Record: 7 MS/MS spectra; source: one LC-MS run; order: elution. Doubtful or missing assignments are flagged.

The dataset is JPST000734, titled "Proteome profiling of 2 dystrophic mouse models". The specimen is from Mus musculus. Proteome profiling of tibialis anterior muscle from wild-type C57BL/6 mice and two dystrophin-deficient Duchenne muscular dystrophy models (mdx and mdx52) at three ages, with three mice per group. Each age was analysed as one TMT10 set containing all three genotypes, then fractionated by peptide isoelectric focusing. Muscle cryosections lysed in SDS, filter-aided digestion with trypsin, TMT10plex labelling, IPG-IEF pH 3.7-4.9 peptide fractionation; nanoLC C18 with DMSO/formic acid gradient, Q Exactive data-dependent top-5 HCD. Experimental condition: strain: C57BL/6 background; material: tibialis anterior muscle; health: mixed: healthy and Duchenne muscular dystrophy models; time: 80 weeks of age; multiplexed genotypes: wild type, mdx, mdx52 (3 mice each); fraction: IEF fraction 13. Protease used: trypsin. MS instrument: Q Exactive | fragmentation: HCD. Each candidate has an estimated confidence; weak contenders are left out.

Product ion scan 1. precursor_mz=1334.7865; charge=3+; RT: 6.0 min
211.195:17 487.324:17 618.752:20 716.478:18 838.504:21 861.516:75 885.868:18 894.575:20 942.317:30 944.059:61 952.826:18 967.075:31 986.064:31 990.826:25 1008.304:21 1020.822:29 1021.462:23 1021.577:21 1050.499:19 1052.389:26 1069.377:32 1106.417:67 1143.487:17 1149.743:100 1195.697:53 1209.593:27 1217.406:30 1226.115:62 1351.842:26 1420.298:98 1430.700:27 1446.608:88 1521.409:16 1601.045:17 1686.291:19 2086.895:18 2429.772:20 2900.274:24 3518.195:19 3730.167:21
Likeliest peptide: unassigned

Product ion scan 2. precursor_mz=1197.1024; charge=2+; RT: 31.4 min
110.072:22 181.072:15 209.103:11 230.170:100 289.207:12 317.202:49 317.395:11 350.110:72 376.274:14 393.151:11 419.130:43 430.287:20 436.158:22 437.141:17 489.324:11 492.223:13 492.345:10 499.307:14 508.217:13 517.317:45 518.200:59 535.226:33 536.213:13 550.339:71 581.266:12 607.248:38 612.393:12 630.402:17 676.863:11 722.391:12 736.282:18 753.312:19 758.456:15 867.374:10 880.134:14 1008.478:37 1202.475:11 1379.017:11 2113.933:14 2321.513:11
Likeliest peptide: (tmt)-SLSLQQQQQDGDNGDSSK(tmt) (confidence 0.99)
Fragment matches: 230.170 [tag ion]; 289.207 [a1]; 317.202 [b1]; 376.274 [y1]; 430.287 [b2]; 489.324 [a3]; 499.307 [b3-H2O]; 517.317 [b3]; 550.339 [y3]; 612.393 [b4-H2O]; 630.402 [b4]; 722.391 [y5]; 758.456 [b5]; 1008.478 [y8]

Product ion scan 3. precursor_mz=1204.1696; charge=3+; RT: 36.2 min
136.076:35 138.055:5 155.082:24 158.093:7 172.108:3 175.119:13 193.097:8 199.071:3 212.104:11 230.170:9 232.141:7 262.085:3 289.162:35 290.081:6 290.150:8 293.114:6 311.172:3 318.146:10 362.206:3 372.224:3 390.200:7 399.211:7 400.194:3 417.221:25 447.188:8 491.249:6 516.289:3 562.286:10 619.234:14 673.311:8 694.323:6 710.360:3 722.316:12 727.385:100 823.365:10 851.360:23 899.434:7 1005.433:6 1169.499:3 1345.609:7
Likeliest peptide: (tmt)-C(cam)TAC(cam)EPGYTGQYC(cam)EQC(cam)APGYEGDPNVQGGR (confidence 0.90)
Fragment matches: 136.076 [imm Y]; 155.082 [internal-PG]; 158.093 [y1-NH3]; 175.119 [y1]; 212.104 [internal-PN]; 230.170 [tag ion]; 232.141 [y2]; 262.085 [internal-C(cam)E-CO]; 289.162 [y3]; 290.081 [internal-C(cam)E]; 293.114 [internal-YE]; 311.172 [internal-PNV]; 318.146 [internal-PGY]; 362.206 [a1]; 390.200 [b1]; 399.211 [y4-H2O]; 400.194 [y4-NH3]; 417.221 [y4]; 447.188 [internal-EPGY]; 491.249 [b2]; 516.289 [y5]; 562.286 [b3]; 619.234 [internal-PGYEGD]; 673.311 [y13++]; 694.323 [a4]; 710.360 [y7-NH3]; 722.316 [b4]; 727.385 [y7]; 823.365 [a5]; 851.360 [b5]; 899.434 [y9]; 1005.433 [b7]; 1345.609 [y13]

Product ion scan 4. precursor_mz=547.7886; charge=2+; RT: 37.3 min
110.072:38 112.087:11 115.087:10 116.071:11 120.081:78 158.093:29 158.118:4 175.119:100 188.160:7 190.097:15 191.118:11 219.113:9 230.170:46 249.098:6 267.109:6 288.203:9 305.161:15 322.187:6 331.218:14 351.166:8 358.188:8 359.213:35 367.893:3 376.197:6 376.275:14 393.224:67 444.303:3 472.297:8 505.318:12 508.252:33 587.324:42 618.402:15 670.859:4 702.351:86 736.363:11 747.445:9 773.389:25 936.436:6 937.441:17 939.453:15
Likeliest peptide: (tmt)-ELDDAFR (confidence 0.99)
Fragment matches: 112.087 [imm R-NH3]; 120.081 [imm F]; 158.093 [y1-NH3]; 175.119 [y1]; 191.118 [internal-AF-CO]; 219.113 [internal-AF]; 230.170 [tag ion]; 305.161 [y2-NH3]; 322.187 [y2]; 331.218 [a1]; 359.213 [b1]; 376.197 [y3-NH3]; 393.224 [y3]; 444.303 [a2]; 472.297 [b2]; 508.252 [y4]; 587.324 [b3]; 702.351 [b4]; 736.363 [y6]; 773.389 [b5]

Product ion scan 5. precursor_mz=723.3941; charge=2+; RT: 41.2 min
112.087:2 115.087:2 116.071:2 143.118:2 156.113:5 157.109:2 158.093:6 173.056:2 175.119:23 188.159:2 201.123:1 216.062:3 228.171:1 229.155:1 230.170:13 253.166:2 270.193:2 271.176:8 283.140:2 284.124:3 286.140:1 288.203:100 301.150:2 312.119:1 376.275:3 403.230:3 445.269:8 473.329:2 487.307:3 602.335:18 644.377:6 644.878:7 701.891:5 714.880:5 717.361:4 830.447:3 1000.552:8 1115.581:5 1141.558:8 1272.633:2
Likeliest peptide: (tmt)-TPRM(ox)TPNDLR (confidence 0.45)
Fragment matches: 112.087 [imm R-NH3]; 157.109 [y1-H2O]; 158.093 [y1-NH3]; 175.119 [y1]; 230.170 [tag ion]; 270.193 [y2-H2O]; 271.176 [y2-NH3]; 288.203 [y2]; 403.230 [y3]; 714.880 [precursor-NH3++]; 1115.581 [y9]; 1141.558 [b8-NH3]

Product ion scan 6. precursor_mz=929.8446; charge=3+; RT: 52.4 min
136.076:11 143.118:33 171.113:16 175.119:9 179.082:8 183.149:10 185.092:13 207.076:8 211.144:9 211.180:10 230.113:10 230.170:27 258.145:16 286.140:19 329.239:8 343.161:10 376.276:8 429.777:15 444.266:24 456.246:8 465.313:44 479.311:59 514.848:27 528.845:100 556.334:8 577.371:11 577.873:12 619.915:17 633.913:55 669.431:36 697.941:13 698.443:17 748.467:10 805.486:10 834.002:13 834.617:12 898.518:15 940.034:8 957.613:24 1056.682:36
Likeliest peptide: unknown

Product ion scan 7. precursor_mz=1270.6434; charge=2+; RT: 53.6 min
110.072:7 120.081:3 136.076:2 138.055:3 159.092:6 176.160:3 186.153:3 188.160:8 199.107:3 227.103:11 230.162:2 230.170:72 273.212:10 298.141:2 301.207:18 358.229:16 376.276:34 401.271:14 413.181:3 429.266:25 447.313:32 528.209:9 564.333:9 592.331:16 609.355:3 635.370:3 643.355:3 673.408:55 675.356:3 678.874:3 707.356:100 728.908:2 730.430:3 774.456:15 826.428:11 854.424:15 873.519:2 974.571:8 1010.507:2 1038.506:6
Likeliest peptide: none found